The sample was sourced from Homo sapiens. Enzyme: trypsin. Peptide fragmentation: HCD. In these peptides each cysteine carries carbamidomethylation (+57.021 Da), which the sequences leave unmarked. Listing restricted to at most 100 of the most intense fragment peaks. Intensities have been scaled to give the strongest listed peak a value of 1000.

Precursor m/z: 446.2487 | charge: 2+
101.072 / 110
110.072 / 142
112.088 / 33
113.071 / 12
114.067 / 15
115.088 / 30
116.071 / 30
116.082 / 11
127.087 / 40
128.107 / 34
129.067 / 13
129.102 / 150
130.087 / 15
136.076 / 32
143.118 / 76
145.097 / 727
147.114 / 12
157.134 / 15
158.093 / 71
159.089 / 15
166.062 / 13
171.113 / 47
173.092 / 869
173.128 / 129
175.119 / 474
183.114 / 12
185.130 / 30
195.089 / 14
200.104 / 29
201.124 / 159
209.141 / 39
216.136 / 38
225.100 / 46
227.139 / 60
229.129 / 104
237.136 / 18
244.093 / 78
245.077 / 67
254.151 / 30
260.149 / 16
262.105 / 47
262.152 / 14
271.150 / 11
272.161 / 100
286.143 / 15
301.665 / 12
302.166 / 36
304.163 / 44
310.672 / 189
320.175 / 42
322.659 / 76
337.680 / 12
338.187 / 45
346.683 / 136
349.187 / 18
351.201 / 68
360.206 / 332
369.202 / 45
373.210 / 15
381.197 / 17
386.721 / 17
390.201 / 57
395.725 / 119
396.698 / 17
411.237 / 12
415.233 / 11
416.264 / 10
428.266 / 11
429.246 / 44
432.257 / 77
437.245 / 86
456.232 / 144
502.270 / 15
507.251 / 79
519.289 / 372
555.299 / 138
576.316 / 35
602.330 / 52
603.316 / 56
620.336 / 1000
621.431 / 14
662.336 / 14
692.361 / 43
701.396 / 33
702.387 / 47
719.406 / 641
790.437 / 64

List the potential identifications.
TAVTSKER
How sure: 99%

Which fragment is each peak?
[(175.119, "y1"), (304.163, "y2"), (432.257, "y3"), (519.289, "y4"), (260.149, "y4++"), (620.336, "y5"), (310.672, "y5++"), (719.406, "y6"), (360.206, "y6++"), (790.437, "y7"), (395.725, "y7++"), (173.092, "b2"), (272.161, "b3"), (373.210, "b4"), (158.093, "y1-NH3"), (415.233, "y3-NH3"), (602.330, "y5-H2O"), (603.316, "y5-NH3"), (301.665, "y5-H2O++"), (701.396, "y6-H2O"), (351.201, "y6-H2O++"), (386.721, "y7-H2O++"), (254.151, "b3-H2O"), (145.097, "a2"), (437.245, "p-H2O++"), (143.118, "int AV-CO"), (171.113, "int AV"), (173.128, "int VT-CO"), (183.114, "int VT-H2O"), (201.124, "int VT"), (216.136, "int SK"), (112.088, "imm. R-NH3")]

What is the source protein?
Retinol dehydrogenase 16 (RDH16, O75452), residues 211 to 218.

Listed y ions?
y1, y2, y3, y4, y5, y6 and y7.